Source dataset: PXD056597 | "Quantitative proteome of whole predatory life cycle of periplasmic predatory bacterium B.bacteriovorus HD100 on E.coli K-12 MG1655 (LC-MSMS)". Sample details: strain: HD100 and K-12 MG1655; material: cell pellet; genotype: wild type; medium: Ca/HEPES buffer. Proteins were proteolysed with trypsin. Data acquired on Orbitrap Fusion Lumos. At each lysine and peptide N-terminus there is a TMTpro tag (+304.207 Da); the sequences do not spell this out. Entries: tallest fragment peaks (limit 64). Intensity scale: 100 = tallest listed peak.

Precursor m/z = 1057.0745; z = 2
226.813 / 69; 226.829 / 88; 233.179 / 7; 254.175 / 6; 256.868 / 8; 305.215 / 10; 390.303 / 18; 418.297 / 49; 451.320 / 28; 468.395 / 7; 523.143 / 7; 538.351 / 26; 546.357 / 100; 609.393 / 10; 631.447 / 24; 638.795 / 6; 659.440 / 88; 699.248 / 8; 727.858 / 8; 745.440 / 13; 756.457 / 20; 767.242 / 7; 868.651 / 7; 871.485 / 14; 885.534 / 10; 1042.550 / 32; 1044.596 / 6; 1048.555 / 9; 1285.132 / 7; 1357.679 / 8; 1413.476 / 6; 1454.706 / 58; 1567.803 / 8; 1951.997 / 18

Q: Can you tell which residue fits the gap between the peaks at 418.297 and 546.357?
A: Subtraction gives 128.060, which matches the residue mass of glutamine (Q) (128.059).

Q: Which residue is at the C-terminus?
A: K, that is, lysine.

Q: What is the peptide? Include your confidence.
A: IQIPEADGNDFASK (0.99)

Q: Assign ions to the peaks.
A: intact tag at 305.215, a1 at 390.303, b1 at 418.297, y1 at 451.320, y2 at 538.351, b2 at 546.357, y3 at 609.393, a3 at 631.447, b3 at 659.440, y11++ at 727.858, y4 at 756.457, y5 at 871.485, b5 at 885.534, y7 at 1042.550, precursor-NH3++ at 1048.555, b10 at 1357.679, y11 at 1454.706, y12 at 1567.803